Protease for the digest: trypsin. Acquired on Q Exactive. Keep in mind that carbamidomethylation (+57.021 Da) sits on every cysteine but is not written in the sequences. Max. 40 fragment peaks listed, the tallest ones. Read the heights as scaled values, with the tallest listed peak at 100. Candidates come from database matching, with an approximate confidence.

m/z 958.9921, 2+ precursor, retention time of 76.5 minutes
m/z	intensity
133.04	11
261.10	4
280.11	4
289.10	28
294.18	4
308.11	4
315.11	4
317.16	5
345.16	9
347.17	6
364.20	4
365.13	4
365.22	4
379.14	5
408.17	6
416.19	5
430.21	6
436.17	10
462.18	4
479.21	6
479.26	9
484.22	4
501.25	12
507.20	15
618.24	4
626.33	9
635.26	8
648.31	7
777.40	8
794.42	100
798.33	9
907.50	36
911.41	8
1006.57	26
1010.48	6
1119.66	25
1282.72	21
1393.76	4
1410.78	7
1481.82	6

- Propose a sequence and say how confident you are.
  AGCFAQYLVIPAFNAFK
Match probability: 0.99

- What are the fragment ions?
  133.04  imm C(cam)
261.10  a3+
280.11  int. CF-CO
289.10  b3+
294.18  y2+
308.11  int. CF
347.17  int. FAQ
365.13  int. GCF
365.22  y3+
379.14  int. CFA
408.17  a4+
430.21  int. PAFN
436.17  b4+
479.21  a5+
479.26  y4+
501.25  int. PAFNA
507.20  b5+
618.24  b6-NH3+
626.33  y5+
635.26  b6+
648.31  int. PAFNAF
777.40  y7-NH3+
794.42  y7+
798.33  b7+
907.50  y8+
911.41  b8+
1006.57  y9+
1010.48  b9+
1119.66  y10+
1282.72  y11+
1393.76  y12-NH3+
1410.78  y12+
1481.82  y13+

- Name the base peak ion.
  m/z 794.42, ion y7+, the last 7 residues (PAFNAFK), charge 1+.

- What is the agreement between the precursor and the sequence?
  By calculation the m/z is 958.9900, which means an error of +2.2 ppm.

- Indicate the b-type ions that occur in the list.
  b3, b4, b5, b6, b7, b8 and b9.